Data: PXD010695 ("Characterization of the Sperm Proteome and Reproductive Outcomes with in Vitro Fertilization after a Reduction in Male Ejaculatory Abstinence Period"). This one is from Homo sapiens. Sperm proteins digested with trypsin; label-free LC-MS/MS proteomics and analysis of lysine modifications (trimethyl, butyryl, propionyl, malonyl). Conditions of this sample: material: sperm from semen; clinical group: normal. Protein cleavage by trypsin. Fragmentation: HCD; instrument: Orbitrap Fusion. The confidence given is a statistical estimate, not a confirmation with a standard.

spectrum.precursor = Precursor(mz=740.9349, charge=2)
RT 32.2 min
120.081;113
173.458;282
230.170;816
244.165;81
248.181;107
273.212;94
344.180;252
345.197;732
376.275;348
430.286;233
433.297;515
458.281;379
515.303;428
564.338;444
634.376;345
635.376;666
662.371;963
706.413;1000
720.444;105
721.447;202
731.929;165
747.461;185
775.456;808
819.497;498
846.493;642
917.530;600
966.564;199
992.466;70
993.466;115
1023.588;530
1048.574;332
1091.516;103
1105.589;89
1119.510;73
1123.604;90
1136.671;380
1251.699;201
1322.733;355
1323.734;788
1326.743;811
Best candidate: (tmt)-DLGFIAAMGK(tmt) [99%]
PTMs: a TMT 6/10/11-plex tag on the N-terminus and a TMT 6/10/11-plex tag on K10
Error: +1.8 ppm
Matched intensity: 75%
Bonds covered: 9 of 9
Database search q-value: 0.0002
Species: Homo sapiens
Precursor neutral mass: 1479.855 Da
Order not fixed by the main ion series: none
Peak annotations:
120.081;113 "imm(F)"
173.458;282 "n/a"
230.170;816 "cleaved tag"
244.165;81 "n/a"
248.181;107 "n/a"
273.212;94 "n/a"
344.180;252 "n/a"
345.197;732 "b1"
376.275;348 "y1"
430.286;233 "a2"
433.297;515 "y2"
458.281;379 "b2"
515.303;428 "b3"
564.338;444 "y3"
634.376;345 "a4"
635.376;666 "y4"
662.371;963 "b4"
706.413;1000 "y5"
720.444;105 "n/a"
721.447;202 "n/a"
731.929;165 "prec-H2O 2+"
747.461;185 "a5"
775.456;808 "b5"
819.497;498 "y6"
846.493;642 "b6"
917.530;600 "b7"
966.564;199 "y7"
992.466;70 "n/a"
993.466;115 "n/a"
1023.588;530 "y8"
1048.574;332 "b8"
1091.516;103 "n/a"
1105.589;89 "b9"
1119.510;73 "n/a"
1123.604;90 "n/a"
1136.671;380 "y9"
1251.699;201 "n/a"
1322.733;355 "n/a"
1323.734;788 "n/a"
1326.743;811 "n/a"